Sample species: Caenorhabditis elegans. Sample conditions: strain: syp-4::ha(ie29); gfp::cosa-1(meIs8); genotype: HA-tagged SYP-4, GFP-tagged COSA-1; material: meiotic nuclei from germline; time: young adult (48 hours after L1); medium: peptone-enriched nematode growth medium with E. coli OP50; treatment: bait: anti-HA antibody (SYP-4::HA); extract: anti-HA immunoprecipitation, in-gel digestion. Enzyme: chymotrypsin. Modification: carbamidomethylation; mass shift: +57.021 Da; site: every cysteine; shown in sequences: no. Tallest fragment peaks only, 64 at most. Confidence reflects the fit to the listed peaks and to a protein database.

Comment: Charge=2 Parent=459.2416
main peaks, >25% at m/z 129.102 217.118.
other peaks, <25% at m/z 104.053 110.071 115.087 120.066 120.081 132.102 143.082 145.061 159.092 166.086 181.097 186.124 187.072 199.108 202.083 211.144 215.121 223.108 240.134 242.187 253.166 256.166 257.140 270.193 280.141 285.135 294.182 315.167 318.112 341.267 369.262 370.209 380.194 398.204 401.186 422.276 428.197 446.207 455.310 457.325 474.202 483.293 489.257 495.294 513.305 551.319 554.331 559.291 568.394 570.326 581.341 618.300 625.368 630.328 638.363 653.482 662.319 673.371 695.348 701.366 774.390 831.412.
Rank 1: AALKEGMPT - near certain, 99%
Mods: none
Formula: C39H68N10O13S
Cleavages seen: 6 of 8
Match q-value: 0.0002
Organism: Caenorhabditis elegans
Neutral mass: 916.469 Da
Order not shown by the fragments: K4-E5
Fragment matches: 104.053 immonium M | 115.087 a2 | 120.066 y1 | 143.082 b2 | 199.108 y2-H2O | 217.118 y2 | 256.166 b3 | 315.167 int. KEG | 318.112 int. EGM | 446.207 int. KEGM | 495.294 b5-H2O | 513.305 b5 | 570.326 b6 | 662.319 y6 | 673.371 a7 | 701.366 b7